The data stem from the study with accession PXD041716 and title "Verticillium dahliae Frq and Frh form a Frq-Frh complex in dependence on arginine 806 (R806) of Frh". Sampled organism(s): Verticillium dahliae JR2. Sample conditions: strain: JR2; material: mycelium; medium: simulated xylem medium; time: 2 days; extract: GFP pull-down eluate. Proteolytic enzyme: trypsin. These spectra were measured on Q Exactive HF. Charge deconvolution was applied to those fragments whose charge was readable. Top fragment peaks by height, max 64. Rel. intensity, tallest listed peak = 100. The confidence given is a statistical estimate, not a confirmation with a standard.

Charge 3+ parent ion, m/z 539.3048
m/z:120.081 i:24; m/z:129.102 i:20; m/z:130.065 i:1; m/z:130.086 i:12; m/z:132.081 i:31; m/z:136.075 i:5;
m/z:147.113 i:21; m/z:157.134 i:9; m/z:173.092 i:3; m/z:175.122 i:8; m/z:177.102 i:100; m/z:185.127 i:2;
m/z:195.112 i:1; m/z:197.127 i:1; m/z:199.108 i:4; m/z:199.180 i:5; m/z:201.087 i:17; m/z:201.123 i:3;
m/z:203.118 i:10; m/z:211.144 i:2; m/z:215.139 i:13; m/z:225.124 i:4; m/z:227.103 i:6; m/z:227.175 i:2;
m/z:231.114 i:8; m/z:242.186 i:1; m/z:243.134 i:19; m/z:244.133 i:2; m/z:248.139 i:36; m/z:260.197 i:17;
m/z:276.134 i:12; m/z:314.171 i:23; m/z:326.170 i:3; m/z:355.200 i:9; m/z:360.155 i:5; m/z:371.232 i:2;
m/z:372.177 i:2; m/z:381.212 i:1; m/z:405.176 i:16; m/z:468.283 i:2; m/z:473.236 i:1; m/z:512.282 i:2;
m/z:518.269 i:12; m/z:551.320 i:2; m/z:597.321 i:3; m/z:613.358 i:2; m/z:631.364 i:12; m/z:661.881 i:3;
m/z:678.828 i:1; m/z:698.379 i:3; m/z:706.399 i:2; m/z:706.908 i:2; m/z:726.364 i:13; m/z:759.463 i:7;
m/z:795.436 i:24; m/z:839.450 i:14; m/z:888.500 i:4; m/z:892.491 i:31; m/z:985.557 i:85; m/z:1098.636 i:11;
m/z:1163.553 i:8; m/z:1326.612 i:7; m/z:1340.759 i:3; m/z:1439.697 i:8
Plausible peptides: {"(+57.02)-FAELLPEKIEEIK": "90%"}
PTMs: carbamidomethylation on the N-terminus
Molecular formula: C75H122N16O23
Calculated mass: 1614.8869 Da
Matched intensity: 73%
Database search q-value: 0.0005
Protein match: Citrate synthase (BJF96_g5019, A0A2J8E507)
Protein positions: 43-55
Taxon: Verticillium dahliae
Measured neutral mass: 1614.893 Da
Residues whose order the peaks leave open: none
Peak labels:
  147.113 y1
  260.197 y2
  631.364 y5
  759.463 y6
  888.500 y7
  985.557 y8
  1340.759 y11
  706.399 y12^2+
  276.134 b2
  405.176 b3
  518.269 b4
  1098.636 b9
  129.102 y1-H2O
  130.086 y1-NH3
  242.186 y2-H2O
  371.232 y3-H2O
  613.358 y5-H2O
  661.881 y11-H2O^2+
  177.102 a1
  248.139 a2
  173.092 int AE-CO
  199.108 int PE-CO
  199.180 int LL-CO
  201.087 int AE
  211.144 int LP
  215.139 int EL-CO
  225.124 int EL-H2O
  227.103 int PE
  227.175 int LL
  243.134 int EL
  314.171 int AEL
  355.200 int PEK
  372.177 int IEE
  468.283 int LPEK
  597.321 int PEKIE
  726.364 int PEKIEE
  120.081 Imm-F